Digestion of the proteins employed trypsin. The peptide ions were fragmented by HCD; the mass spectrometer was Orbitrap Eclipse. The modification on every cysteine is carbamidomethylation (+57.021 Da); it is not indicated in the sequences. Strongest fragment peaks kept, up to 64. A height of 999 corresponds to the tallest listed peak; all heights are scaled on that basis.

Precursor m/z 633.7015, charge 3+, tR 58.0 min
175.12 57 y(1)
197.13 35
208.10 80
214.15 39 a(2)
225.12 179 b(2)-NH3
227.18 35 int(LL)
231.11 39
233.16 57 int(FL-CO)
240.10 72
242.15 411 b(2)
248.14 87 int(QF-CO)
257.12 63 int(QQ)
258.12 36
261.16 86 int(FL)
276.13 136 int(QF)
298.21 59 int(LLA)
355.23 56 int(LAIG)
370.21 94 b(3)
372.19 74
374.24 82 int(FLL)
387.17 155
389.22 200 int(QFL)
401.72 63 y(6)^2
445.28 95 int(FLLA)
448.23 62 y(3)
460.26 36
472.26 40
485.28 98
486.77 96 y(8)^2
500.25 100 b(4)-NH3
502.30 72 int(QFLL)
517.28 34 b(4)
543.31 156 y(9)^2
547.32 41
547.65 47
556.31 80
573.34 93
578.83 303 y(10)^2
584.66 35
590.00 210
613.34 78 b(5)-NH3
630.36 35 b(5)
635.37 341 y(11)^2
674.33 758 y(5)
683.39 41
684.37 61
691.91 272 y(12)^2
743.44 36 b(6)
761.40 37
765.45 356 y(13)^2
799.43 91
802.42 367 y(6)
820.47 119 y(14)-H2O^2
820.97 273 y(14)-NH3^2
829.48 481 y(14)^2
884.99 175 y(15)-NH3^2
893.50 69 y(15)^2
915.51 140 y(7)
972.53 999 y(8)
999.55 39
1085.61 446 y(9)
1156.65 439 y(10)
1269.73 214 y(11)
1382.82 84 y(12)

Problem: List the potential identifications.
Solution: IQQFLLAIGIKPECLR
Probability correct: 0.99

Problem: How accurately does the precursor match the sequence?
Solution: The m/z calculates to 633.7010, so the error is +0.8 ppm.

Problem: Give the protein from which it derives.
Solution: Glycine--tRNA ligase (GlyRS, Q9VUK8), residues 445 to 460.

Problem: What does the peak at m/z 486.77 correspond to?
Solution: m/z 486.77 is identified as y(8)^2, representing the last 8 residues (GIKPECLR), charge 2+.

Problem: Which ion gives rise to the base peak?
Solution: The peak at m/z 972.53 is y(8): the last 8 residues (GIKPECLR), charge 1+.